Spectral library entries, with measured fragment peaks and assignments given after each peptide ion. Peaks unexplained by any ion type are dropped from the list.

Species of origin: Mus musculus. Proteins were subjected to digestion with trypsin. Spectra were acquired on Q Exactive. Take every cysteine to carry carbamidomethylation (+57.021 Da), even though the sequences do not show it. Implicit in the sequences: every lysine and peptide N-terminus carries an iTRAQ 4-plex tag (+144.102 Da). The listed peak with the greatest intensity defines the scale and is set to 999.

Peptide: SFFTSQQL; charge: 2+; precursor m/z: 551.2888
101.07 277 Imm-Q
120.08 312 Imm-F
132.10 177 y1+
145.11 159 cleaved tag
216.10 187 int(SQ)
232.14 293 b1+
242.15 581 y2-H2O+
243.13 561 y2-NH3+
351.21 105 a2+
379.21 999 b2+
498.28 582 a3+
526.28 920 b3+
609.32 822 b4-H2O+
627.33 253 b4+
696.35 291 b5-H2O+
714.36 118 b5+
842.42 107 b6+
Conf.: very high, 99%

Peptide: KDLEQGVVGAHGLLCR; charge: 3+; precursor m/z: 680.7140
110.07 321 Imm-H
145.11 350 cleaved tag
175.12 301 y1+
266.67 154 b2++
318.12 90 y2-NH3+
378.20 316 y6++
387.73 166 b4++
451.76 193 b5++
480.27 999 b6++
491.77 112 y9++
529.81 178 b7++
532.33 219 b2+
561.32 98 y4+
618.34 565 y5+
755.40 310 y6+
774.46 112 b4+
826.43 171 y7+
883.46 604 y8+
902.52 113 b5+
959.54 360 b6+
982.53 453 y9+
1058.61 126 b7+
1138.61 105 y11+
Conf.: very high, 99%

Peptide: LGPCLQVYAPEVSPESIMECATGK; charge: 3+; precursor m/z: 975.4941
136.08 503 Imm-Y
145.11 410 cleaved tag
187.11 140 int(VS)
199.11 401 int(PE-CO)
227.10 681 int(PE)
258.19 230 b1+
291.21 461 y1+
296.12 266 int(SPE-H2O)
298.14 135 int(APE)
314.13 248 int(SPE)
326.17 238 int(PEV)
348.24 353 y2+
449.28 228 y3+
572.30 192 b4+
657.39 157 a5+
680.35 396 y5+
685.38 241 b5+
791.39 141 y6-H2O+
813.44 999 b6+
912.51 715 b7+
940.44 351 y7+
1075.57 520 b8+
1146.61 337 b9+
Conf.: high, 90%

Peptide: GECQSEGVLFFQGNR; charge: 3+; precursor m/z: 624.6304
120.08 941 Imm-F
145.11 999 cleaved tag
175.12 837 y1+
346.18 471 y3+
619.26 488 b4+
621.31 663 y5+
768.38 946 y6+
881.46 571 y7+
892.36 978 b7+
991.43 436 b8+
Conf.: very high, 99%